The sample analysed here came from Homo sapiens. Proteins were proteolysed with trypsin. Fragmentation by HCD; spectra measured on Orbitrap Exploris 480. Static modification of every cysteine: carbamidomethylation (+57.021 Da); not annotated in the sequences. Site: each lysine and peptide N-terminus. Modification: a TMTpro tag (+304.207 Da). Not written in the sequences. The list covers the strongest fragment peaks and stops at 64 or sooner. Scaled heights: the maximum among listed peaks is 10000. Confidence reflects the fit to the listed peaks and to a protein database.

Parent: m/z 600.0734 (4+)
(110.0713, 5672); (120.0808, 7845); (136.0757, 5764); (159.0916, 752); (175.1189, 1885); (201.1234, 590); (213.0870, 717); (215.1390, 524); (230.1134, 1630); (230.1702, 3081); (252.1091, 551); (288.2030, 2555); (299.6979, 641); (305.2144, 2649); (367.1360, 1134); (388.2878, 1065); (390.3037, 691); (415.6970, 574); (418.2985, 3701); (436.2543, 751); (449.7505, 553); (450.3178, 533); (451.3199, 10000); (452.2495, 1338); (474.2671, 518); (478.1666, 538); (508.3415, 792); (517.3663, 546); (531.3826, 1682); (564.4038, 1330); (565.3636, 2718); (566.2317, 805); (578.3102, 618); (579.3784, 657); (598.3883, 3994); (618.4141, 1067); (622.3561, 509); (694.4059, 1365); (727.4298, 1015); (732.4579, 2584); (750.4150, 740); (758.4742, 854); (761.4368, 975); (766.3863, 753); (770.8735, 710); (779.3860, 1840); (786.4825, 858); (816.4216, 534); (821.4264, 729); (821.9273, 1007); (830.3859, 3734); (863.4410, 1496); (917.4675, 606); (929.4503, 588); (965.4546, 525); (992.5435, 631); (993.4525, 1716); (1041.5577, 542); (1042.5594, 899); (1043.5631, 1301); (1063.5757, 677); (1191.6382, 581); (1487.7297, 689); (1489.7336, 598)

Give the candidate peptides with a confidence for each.
1) LLSNMEAQHNDLEFK	near certain, 99%

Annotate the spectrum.
110.0713 -> H immonium; 120.0808 -> F immonium; 201.1234 -> internal-LS; 252.1091 -> internal-HN; 299.6979 -> y2^2; 305.2144 -> intact tag; 367.1360 -> internal-HND; 390.3037 -> a1; 418.2985 -> b1; 451.3199 -> y1; 531.3826 -> b2; 598.3883 -> y2; 618.4141 -> b3; 727.4298 -> y3; 732.4579 -> b4; 770.8735 -> b11-17^2; 779.3860 -> b11^2; 992.5435 -> b6; 1063.5757 -> b7; 1191.6382 -> b8

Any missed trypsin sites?
None present.

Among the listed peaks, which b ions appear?
b1, b2, b3, b4, b6, b7, b8 and b11.

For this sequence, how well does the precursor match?
Calculated m/z 600.0737 implies an error of -0.4 ppm.